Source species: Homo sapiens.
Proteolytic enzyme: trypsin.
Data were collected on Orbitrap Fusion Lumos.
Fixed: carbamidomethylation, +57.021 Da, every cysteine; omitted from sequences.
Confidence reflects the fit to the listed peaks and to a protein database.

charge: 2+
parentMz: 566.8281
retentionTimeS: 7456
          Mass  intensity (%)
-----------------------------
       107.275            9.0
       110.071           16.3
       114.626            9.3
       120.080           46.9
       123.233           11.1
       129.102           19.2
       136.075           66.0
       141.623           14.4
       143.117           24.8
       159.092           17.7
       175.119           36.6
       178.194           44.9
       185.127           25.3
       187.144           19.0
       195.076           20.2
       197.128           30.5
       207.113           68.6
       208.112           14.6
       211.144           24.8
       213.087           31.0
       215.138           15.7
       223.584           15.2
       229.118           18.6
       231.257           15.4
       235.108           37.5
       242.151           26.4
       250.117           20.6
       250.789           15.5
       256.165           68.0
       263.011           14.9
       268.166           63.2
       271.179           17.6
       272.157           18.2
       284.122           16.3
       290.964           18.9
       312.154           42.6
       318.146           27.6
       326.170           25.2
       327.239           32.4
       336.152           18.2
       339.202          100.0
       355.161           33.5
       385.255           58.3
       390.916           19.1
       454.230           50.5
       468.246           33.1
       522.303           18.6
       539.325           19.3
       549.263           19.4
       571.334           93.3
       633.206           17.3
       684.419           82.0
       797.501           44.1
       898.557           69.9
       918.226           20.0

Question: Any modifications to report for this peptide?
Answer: None.

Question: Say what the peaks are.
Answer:
175.119  y1
385.255  y3
571.334  y4
684.419  y5
797.501  y6
898.557  y7
235.108  b2
336.152  b3
271.179  y2-NH3
522.303  y8-H2O++
318.146  b3-H2O
207.113  a2
136.075  immonium Y
159.092  immonium W

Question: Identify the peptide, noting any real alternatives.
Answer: AYTLLWPLR
Estimated confidence: high

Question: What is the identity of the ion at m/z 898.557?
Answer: The annotation at m/z 898.557 is y7, which stands for the last 7 residues (TLLWPLR), charge 1+.

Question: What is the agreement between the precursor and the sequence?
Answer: Expected m/z 566.8293; deviation -2.1 ppm.

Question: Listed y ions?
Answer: y1, y3, y4, y5, y6 and y7.